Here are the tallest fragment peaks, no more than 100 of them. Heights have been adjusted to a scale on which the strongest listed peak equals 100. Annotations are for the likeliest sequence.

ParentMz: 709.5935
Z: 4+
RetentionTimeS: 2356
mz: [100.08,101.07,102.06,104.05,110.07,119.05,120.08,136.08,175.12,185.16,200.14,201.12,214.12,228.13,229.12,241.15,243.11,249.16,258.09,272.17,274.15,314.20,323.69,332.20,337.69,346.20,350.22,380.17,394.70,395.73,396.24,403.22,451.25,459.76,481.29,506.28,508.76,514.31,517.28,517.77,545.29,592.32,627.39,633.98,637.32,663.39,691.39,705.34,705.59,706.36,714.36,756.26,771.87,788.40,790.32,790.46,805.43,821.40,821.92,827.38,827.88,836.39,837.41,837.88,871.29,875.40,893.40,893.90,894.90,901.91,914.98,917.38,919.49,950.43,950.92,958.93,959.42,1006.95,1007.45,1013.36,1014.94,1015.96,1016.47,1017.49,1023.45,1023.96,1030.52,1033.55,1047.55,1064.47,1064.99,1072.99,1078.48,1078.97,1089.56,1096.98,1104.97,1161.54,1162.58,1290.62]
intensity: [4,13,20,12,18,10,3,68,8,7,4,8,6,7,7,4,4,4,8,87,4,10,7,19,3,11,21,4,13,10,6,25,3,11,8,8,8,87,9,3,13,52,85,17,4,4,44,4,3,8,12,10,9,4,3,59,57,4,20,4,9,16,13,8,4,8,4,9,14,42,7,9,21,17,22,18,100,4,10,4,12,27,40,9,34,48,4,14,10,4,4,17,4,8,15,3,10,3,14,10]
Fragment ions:
* 714.36 = y11++
* 836.39 = y13++
* 901.91 = y14++
* 1072.99 = y17++
* 350.22 = b3
* 592.32 = b6
* 691.39 = b7
* 346.20 = b7++
* 805.43 = b8
* 403.22 = b8++
* 459.76 = b9++
* 1033.55 = b10
* 517.28 = b10++
* 837.88 = b15++
* 959.42 = b17++
* 1023.96 = b18++
* 637.32 = y10-NH3++
* 827.88 = y13-NH3++
* 893.40 = y14-NH3++
* 1007.45 = y16-NH3++
* 337.69 = b7-NH3++
* 788.40 = b8-NH3
* 394.70 = b8-NH3++
* 451.25 = b9-NH3++
* 508.76 = b10-NH3++
* 950.43 = b17-H2O++
* 950.92 = b17-NH3++
* 1014.94 = b18-H2O++
* 185.16 = a2
* 663.39 = a7
* 705.34 = p-NH3++++
* 200.14 = internal QV-CO
* 201.12 = internal LD-CO
* 214.12 = internal VN
* 228.13 = internal QV
* 229.12 = internal LD
* 243.11 = internal GGQ
* 380.17 = internal HGGQ
* 101.07 = imm Q
* 102.06 = imm E
* 104.05 = imm M
* 110.07 = imm H
* 136.08 = imm Y
* 705.59 = p-NH3++++ 13C
Sequence: LVHGGQVNLDMEDHQ[+0.9840]DQEYIKPRL 0.55; or LVHGGQVNLDMEDHQDQ[+0.9840]EYIKPRL 0.35
From protein: UBX domain-containing protein 2B (UBXN2B, Q14CS0)

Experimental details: This one is from Homo sapiens. Fragmentation was done with HCD.